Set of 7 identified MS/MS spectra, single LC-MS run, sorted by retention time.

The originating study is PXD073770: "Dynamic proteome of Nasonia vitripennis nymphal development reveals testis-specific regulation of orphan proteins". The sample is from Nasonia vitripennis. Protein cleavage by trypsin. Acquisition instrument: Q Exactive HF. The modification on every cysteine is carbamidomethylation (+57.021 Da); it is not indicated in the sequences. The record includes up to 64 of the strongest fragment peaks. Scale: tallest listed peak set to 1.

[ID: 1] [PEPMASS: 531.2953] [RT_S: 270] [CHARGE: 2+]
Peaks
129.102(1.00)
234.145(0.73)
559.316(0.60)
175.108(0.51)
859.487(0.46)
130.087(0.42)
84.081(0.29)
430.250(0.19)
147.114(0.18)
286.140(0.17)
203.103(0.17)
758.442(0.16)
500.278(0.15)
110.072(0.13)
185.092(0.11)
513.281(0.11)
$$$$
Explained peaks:
84.08	imm(K-NH3)
129.10	y1-H2O
130.09	y1-NH3
147.11	y1
175.11	a2
185.09	b2-H2O
203.10	b2
234.15	y2
286.14	b3-H2O
430.25	y8^2
559.32	y5
758.44	y7
859.49	y8
Possible sequences:
1. TTTAKPVESK - 0.99
PTMs: none
Elemental formula: C45H80N12O17
Calculated mass: 1060.5764 Da
Protein match: Strictosidine synthase conserved region domain-containing protein (100118395, A0A7M7G615)
Position in protein: 498-507
Measured neutral mass: 1060.576 Da

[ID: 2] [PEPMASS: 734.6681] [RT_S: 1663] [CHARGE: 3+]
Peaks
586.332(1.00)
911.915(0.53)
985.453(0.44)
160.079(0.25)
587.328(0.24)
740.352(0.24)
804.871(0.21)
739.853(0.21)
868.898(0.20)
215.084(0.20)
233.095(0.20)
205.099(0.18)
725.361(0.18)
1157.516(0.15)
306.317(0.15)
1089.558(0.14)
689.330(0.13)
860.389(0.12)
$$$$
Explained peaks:
205.10	a2
215.08	b2-H2O
233.10	b2
586.33	y5
689.33	y12^2
739.85	y13^2
740.35	y13^2+i
911.92	y16^2
985.45	y17^2
1089.56	y10
Possible sequences:
1. MTFSQETCQSSNSKPQVSR - 0.90
PTMs: only the fixed ones
Elemental formula: C88H144N28O34S2
Calculated mass: 2200.9841 Da
Protein match: Uncharacterized protein (A0A7M7QRI1)
Position in protein: 2265-2283
Measured neutral mass: 2200.982 Da

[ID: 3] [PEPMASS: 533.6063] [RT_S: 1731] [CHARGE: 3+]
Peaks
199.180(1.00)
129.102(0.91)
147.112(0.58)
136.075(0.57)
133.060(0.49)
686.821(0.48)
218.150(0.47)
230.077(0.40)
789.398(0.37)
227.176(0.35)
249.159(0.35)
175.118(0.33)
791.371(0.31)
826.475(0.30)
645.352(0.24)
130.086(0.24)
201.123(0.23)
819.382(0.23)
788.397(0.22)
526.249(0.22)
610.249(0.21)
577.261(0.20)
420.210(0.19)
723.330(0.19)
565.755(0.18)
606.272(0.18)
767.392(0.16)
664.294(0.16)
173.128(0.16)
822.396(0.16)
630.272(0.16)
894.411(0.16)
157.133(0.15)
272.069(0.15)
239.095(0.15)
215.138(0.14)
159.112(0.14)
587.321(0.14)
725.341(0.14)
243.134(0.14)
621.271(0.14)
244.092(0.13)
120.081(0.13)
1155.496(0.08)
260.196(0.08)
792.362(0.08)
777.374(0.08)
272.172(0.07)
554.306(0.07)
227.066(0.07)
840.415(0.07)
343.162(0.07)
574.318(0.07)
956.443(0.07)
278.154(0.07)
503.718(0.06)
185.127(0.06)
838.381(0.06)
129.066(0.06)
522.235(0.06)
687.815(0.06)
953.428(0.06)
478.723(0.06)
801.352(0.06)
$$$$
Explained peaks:
129.10	y1-H2O
130.09	y1-NH3
147.11	y1
199.18	a2
201.12	y2-NH3
218.15	y2
227.18	b2
420.21	y4
478.72	y9^2
522.24	y10^2
565.76	y11^2
606.27	y6
621.27	y12-H2O^2
630.27	y12^2
686.82	y13^2
819.38	y8
956.44	y9
Possible sequences:
1. IILESSHNVADSDAK - 0.99
PTMs: none
Elemental formula: C67H111N19O26
Calculated mass: 1597.7948 Da
Measured neutral mass: 1597.797 Da

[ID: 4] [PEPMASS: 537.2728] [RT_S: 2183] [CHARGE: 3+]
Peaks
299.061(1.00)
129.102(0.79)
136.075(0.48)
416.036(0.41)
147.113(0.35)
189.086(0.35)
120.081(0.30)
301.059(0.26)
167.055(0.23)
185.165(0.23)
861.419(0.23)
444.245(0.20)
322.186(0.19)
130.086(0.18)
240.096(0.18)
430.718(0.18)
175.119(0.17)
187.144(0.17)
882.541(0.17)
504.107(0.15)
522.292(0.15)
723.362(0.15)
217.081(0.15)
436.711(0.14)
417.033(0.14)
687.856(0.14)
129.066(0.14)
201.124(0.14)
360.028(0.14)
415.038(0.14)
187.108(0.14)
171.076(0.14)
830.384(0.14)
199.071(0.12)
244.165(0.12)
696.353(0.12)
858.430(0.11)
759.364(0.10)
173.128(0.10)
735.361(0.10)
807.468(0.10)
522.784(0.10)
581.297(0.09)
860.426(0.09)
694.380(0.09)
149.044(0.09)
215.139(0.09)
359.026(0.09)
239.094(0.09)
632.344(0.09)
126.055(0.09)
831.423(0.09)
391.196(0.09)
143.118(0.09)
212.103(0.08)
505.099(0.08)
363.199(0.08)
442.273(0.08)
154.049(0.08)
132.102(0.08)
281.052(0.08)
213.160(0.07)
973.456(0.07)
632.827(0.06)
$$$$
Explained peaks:
129.10	y1-H2O
130.09	y1-NH3
147.11	y1
240.10	b2-NH3
444.25	y4
581.30	y5
694.38	y6
807.47	y7
Possible sequences:
1. QQSECGLLLHPAEK - 0.90
PTMs: only the fixed ones
Elemental formula: C68H112N20O23S
Calculated mass: 1608.7930 Da
Measured neutral mass: 1608.797 Da
Another precursor seems to contribute: VDVDSDIGPR [z=2] - y1 175.12, y4 442.27, y7 759.36, y8 858.43, y9 973.46

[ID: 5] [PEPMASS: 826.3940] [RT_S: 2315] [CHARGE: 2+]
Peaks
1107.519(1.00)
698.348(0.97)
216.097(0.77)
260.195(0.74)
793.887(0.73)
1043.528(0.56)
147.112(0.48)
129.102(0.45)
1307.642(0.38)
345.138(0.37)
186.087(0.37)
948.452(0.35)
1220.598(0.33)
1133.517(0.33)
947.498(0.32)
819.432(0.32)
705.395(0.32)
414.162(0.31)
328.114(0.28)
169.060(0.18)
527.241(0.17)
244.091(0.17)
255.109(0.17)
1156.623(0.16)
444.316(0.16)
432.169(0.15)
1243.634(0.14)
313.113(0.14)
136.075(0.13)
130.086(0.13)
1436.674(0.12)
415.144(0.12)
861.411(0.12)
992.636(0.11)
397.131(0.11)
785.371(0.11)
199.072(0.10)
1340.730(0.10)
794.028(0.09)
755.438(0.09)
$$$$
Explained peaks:
129.10	y1-H2O
130.09	y1-NH3
147.11	y1
199.07	b2-NH3
216.10	b2
244.09	int NE
260.20	y2
328.11	b3-NH3
345.14	b3
414.16	b4-H2O
415.14	b4-NH3
432.17	b4
444.32	y4
527.24	b5-H2O
705.40	y6
755.44	y7-CH4SO
819.43	y7
947.50	y8
1043.53	y9-CH4SO
1107.52	y9
1220.60	y10
1243.63	y11-CH4SO
1307.64	y11
1436.67	y12
Possible sequences:
1. TNESLCQNNM[Oxidation]AILK - 0.99
PTMs: oxidation on M10
Elemental formula: C66H114N20O25S2
Calculated mass: 1650.7705 Da
Protein match: Exportin-1 (100113768, A0A7M7HDB8)
Position in protein: 154-167
Measured neutral mass: 1650.773 Da

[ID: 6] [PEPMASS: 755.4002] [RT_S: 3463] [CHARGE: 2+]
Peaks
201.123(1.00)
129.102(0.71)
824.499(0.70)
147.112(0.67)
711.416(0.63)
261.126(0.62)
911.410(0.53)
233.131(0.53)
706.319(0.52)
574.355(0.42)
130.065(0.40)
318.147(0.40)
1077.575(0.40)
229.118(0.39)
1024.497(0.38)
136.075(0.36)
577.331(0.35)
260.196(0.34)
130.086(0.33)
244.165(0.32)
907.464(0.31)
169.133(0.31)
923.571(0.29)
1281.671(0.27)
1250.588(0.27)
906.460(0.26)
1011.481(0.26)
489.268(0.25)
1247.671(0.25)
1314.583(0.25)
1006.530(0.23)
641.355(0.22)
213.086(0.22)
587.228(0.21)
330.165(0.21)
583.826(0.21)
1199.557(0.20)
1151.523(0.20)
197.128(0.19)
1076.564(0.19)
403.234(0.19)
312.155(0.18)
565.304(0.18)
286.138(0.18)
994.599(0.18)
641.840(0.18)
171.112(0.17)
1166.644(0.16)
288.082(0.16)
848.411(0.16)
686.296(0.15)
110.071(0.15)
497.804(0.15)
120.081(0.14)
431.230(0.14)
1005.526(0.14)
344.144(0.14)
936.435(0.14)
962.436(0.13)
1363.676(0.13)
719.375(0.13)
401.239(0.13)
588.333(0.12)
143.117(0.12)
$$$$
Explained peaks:
110.07	imm(H)
129.10	y1-H2O
130.09	y1-NH3
147.11	y1
201.12	a2
229.12	b2
260.20	y2
286.14	int LDG
288.08	int DGD
344.14	b3
497.80	y10^2
574.36	y6
583.83	y12^2
587.23	b6
686.30	b7
711.42	y7
824.50	y8
923.57	y9
936.44	b9
994.60	y10
1151.52	b12
1166.64	y12
1250.59	b13
1281.67	y13
1363.68	b14
Possible sequences:
1. DLDGDAVLHGSAVLK - 0.99
PTMs: none
Elemental formula: C65H108N18O23
Calculated mass: 1508.7835 Da
Protein match: Uncharacterized protein (A0A7M7G6R3)
Position in protein: 126-140
Measured neutral mass: 1508.786 Da
Another precursor seems to contribute: VPDSTYEMVGGLDK [z=2] - b2 197.13, b3 312.16, y5 489.27, y6 588.33, y7 719.38, y8 848.41, y9 1011.48, y11 1199.56, y12 1314.58

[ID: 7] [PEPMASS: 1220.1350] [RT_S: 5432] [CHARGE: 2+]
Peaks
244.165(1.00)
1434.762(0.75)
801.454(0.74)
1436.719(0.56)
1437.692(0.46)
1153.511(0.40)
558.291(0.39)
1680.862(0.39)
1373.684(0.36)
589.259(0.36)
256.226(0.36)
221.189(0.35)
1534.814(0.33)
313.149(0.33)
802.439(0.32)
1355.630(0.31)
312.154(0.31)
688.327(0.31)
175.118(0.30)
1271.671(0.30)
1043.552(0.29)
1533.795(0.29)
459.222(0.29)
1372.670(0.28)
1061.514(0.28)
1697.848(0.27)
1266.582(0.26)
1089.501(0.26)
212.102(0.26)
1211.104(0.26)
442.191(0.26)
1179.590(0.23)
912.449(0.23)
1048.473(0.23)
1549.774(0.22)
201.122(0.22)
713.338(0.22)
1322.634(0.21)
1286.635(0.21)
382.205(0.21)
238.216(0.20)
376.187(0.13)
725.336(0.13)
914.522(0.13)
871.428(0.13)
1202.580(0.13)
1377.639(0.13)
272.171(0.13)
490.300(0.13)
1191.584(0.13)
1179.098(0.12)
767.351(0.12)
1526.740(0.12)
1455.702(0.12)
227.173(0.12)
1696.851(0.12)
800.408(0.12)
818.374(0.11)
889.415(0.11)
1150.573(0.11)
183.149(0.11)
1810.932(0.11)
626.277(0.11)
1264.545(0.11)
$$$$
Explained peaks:
244.17	y2
312.15	int PVD
313.15	int PNT
442.19	int PNTE
459.22	int PVDF
490.30	y4
558.29	int PVDFV
589.26	int PNTEF
688.33	int PNTEFV
801.45	y7
889.42	b8-NH3
914.52	y8
1043.55	y9
1061.51	y18^2
1150.57	b10-H2O
1191.58	y20^2
1211.10	precursor-H2O^2
1266.58	b11-NH3
1271.67	y11
1434.76	y12
1533.80	y13
1680.86	y14
Possible sequences:
1. GLFPNTEFVYDLELPVDFVPK - 0.90
PTMs: none
Elemental formula: C118H171N23O33
Calculated mass: 2438.2410 Da
Measured neutral mass: 2438.255 Da